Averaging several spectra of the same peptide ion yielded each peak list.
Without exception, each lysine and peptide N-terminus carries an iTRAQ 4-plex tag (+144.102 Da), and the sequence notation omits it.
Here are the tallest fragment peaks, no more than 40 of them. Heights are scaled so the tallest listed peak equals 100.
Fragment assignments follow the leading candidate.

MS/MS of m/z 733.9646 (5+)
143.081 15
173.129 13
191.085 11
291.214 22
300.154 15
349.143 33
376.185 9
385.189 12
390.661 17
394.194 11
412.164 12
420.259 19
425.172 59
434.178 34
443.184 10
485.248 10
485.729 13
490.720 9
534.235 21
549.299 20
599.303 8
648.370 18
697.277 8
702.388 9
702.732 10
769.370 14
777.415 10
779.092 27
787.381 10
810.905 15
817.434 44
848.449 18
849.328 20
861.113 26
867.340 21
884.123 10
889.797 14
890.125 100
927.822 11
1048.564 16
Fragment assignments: 890.125 = y21^3+, 817.434 = y19^3+, 434.178 = b7-18^2+, 349.143 = b5^2+, 779.092 = y18^3+, 861.113 = y20^3+, 291.214 = y1, 534.235 = b9-18^2+, 867.340 = b7-18, 549.299 = y3, 420.259 = y2, 848.449 = y6, 648.370 = y4, 390.661 = b6-18^2+, 1048.564 = y8, 300.154 = b5-98^2+, 394.194 = b7-98^2+, 927.822 = y22^3+, 777.415 = y5, 787.381 = b7-98, 702.732 = y16^3+ iso1, 443.184 = b7^2+, 702.388 = y16^3+, 490.720 = b8-18^2+, 697.277 = b5, 599.303 = b5-98
Candidate sequences:
#1 RGS(ph)GDTSISMDTEASIREIKDSLAEVEEK | 99%
Mods: phosphorylation on S3; Elemental formula: C140[13C]9H254N40[15N]3O59PS; Monoisotopic mass: 3664.7868 Da; Intensity explained: 71%; Bond coverage: 14 of 28; Protein match: Leucine-rich repeat flightless-interacting protein 1 (Lrrfip1, Q3UZ39); Residues: 86-114; Taxon: Mus musculus

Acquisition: The sample derives from Mus musculus. Method used for fragmentation: HCD.